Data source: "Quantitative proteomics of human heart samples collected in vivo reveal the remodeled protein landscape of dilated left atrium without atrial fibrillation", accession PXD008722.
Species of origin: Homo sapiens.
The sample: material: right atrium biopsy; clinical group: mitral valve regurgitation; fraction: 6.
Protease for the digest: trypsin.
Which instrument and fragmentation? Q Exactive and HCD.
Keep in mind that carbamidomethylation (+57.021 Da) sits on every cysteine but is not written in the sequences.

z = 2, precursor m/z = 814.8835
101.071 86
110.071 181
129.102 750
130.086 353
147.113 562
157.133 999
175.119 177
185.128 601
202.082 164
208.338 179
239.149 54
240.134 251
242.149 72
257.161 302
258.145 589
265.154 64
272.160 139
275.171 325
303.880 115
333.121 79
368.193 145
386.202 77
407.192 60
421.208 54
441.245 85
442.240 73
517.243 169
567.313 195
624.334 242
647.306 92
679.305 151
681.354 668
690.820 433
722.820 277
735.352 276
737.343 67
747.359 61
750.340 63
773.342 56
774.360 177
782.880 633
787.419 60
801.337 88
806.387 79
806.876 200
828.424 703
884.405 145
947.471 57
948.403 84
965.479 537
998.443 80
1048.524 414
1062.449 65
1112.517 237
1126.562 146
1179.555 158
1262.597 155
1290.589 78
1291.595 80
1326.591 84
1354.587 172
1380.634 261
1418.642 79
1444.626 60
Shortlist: unidentified